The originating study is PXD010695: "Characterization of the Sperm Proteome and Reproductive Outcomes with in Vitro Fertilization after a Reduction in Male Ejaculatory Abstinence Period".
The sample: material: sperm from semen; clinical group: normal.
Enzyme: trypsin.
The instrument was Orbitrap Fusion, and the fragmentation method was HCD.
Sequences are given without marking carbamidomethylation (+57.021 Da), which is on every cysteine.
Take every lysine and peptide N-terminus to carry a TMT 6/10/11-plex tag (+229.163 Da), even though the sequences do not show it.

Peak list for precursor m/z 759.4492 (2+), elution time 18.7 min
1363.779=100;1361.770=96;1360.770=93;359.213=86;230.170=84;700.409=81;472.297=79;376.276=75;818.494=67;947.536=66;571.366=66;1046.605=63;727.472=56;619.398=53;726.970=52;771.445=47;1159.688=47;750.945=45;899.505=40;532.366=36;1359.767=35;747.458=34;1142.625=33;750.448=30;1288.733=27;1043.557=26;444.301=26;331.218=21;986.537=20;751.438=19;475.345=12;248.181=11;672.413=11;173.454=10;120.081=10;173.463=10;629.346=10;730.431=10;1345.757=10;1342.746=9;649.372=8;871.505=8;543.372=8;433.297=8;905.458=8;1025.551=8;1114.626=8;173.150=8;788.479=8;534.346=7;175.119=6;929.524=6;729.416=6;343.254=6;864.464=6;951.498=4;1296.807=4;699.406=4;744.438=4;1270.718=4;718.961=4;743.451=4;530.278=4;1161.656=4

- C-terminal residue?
  K, lysine.

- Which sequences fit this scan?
  1. EIVEAQSGVK 0.99

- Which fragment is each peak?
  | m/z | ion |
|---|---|
| 359.213 | b1 |
| 230.170 | intact tag |
| 700.409 | b4 |
| 472.297 | b2 |
| 376.276 | y1 |
| 818.494 | y6 |
| 947.536 | y7 |
| 571.366 | b3 |
| 1046.605 | y8 |
| 619.398 | y4 |
| 771.445 | b5 |
| 1159.688 | y9 |
| 750.945 | parent-NH3++ |
| 899.505 | b6 |
| 532.366 | y3 |
| 747.458 | y5 |
| 1142.625 | b9 |
| 750.448 | parent-H2O++ |
| 1043.557 | b8 |
| 444.301 | a2 |
| 331.218 | a1 |
| 986.537 | b7 |
| 475.345 | y2 |
| 672.413 | a4 |
| 730.431 | y5-NH3 |
| 871.505 | a6 |
| 543.372 | a3 |
| 1025.551 | b8-H2O |
| 1114.626 | a9 |
| 929.524 | y7-H2O |
| 743.451 | a5 |

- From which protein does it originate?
  Cilia- and flagella-associated protein 43 (CFAP43, Q8NDM7), residues 940 to 949.

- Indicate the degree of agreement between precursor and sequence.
  m/z calculated: 759.4506. Resulting error: -1.8 ppm.

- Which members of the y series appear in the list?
  y1, y2, y3, y4, y5, y6, y7, y8 and y9.

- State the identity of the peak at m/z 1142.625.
  m/z 1142.625 is labelled b9, which refers to the first 9 residues (EIVEAQSGV), charge 1+.